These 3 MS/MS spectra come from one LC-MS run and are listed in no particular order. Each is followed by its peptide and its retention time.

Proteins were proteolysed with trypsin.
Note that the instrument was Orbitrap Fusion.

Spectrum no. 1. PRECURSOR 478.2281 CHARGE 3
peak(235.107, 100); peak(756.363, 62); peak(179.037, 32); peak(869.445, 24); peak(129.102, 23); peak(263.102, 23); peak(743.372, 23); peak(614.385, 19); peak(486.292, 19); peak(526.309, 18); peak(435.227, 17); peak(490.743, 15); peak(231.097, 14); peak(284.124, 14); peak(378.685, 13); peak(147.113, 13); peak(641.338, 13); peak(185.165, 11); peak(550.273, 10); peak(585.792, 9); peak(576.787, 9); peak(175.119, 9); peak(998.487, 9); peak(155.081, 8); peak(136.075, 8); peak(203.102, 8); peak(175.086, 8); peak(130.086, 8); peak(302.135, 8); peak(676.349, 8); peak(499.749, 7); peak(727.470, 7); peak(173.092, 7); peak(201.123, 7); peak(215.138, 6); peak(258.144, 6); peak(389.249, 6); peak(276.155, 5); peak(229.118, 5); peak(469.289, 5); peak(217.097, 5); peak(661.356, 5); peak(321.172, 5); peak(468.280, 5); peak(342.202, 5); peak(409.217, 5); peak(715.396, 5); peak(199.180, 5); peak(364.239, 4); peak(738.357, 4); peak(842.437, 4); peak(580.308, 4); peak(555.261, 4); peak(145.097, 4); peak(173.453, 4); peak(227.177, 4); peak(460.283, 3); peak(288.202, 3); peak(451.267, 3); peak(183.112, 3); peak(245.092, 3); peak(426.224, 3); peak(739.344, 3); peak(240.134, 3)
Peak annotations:
| m/z | ion |
|---|---|
| 175.119 | y1 +R |
| 288.202 | y2 +I |
| 389.249 | y3 +T |
| 526.309 | y4 +H |
| 641.338 | y5 +D |
| 321.172 | y5^2 |
| 756.363 | y6 +N[Deamidated] |
| 378.685 | y6^2 |
| 869.445 | y7 +I |
| 435.227 | y7^2 |
| 998.487 | y8 +E |
| 499.749 | y8^2 |
| 550.273 | y9^2 +T |
| 585.792 | y10^2 +A |
| 263.102 | b2 +DF |
| 738.357 | y6-H2O |
| 426.224 | y7-H2O^2 |
| 490.743 | y8-H2O^2 |
| 576.787 | y10-H2O^2 |
| 245.092 | b2-H2O |
| 235.107 | a2 |
| 145.097 | internal AT-CO |
| 155.081 | internal AT-H2O |
| 173.092 | internal AT |
| 201.123 | internal IN[Deamidated]-CO |
| 203.102 | internal TE-CO |
| 215.138 | internal TI |
| 229.118 | internal IN[Deamidated] |
| 231.097 | internal TE |
| 284.124 | internal ATE-H2O |
| 302.135 | internal ATE |
Matches:
- DFATEIN[Deamidated]DHTIR | very strong, 99%
RT: 80.4 min

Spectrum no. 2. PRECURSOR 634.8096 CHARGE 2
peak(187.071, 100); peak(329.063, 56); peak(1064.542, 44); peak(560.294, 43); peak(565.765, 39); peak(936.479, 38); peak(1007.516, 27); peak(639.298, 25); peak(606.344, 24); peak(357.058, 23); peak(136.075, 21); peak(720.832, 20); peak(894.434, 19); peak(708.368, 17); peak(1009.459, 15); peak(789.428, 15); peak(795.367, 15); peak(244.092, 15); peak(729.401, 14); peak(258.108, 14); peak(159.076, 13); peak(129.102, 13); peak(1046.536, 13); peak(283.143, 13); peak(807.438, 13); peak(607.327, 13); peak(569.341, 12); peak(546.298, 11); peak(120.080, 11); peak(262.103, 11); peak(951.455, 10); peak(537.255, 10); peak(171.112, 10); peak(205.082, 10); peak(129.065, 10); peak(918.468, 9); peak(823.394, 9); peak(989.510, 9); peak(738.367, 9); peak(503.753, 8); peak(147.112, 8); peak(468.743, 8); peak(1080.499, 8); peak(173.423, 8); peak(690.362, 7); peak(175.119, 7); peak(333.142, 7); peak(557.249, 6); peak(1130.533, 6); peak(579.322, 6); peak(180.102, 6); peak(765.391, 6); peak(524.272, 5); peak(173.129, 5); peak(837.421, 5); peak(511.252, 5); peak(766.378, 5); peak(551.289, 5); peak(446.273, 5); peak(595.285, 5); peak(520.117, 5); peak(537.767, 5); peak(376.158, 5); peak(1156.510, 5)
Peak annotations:
| m/z | ion |
|---|---|
| 205.082 | y2 +EG |
| 262.103 | y3 +G |
| 333.142 | y4 +A |
| 171.112 | b2 +LG |
| 607.327 | b6 |
| 708.368 | b7 +T |
| 807.438 | b8 +V |
| 936.479 | b9 +E |
| 468.743 | b9^2 |
| 1007.516 | b10 +A |
| 1064.542 | b11 +G |
| 187.071 | y2-H2O |
| 244.092 | y3-H2O |
| 894.434 | y9-H2O |
| 951.455 | y10-H2O |
| 1080.499 | y11-H2O |
| 690.362 | b7-H2O |
| 789.428 | b8-H2O |
| 918.468 | b9-H2O |
| 989.510 | b10-H2O |
| 1046.536 | b11-H2O |
| 579.322 | a6 |
| 129.065 | internal AG |
| 258.108 | internal EAG |
Matches:
- LGEGLHTVEAGEG | very strong, 99%
RT: 66.3 min

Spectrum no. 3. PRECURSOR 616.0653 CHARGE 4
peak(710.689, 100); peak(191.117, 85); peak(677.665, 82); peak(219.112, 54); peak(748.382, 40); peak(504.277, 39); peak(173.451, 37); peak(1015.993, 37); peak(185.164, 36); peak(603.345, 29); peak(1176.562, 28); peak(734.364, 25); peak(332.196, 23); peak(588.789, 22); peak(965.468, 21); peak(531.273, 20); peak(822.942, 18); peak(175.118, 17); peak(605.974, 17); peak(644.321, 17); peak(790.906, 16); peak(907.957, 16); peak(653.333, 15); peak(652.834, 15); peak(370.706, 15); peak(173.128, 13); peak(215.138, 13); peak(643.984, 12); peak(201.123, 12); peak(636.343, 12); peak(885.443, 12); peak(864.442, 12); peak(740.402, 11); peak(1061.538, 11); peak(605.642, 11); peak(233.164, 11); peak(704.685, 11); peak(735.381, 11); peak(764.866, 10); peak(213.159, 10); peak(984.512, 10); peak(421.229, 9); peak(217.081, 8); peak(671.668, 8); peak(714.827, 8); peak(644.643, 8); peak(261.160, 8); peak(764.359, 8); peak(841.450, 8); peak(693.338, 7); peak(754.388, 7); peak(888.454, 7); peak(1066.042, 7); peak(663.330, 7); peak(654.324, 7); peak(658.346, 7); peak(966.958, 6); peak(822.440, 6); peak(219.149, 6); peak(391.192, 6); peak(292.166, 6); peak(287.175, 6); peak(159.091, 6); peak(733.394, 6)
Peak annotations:
| m/z | ion |
|---|---|
| 175.118 | y1 +R |
| 391.192 | y3 +TD |
| 504.277 | y4 +I |
| 603.345 | y5 +V |
| 740.402 | y6 +H |
| 370.706 | y6^2 |
| 841.450 | y7 +T |
| 421.229 | y7^2 |
| 1061.538 | y9 +GY |
| 531.273 | y9^2 |
| 1176.562 | y10 +N[Deamidated] |
| 588.789 | y10^2 |
| 652.834 | y11^2 +K |
| 790.906 | y13^2 +LY |
| 864.442 | y14^2 +F |
| 907.957 | y15^2 +S |
| 605.642 | y15^3 |
| 965.468 | y16^2 +D |
| 643.984 | y16^3 |
| 1015.993 | y17^2 +T |
| 677.665 | y17^3 |
| 710.689 | y18^3 +V |
| 748.382 | y19^3 +I |
| 219.112 | b2 +AF |
| 332.196 | b3 +I |
| 734.364 | b7 |
| 653.333 | b17^3 |
| 644.321 | y11-NH3^2 |
| 191.117 | a2 |
| 173.128 | internal VT-CO |
| 185.164 | internal IV-CO |
| 201.123 | internal VT |
| 213.159 | internal IV |
| 215.138 | internal IT |
| 217.081 | internal TD |
| 233.164 | internal FI-CO |
| 261.160 | internal FI |
| 292.166 | internal YK |
| 605.974 | y15^3 M+1 |
Matches:
- AFIVTDSFLYKN[Deamidated]GYTHVITDR | very strong, 99%
RT: 114.6 min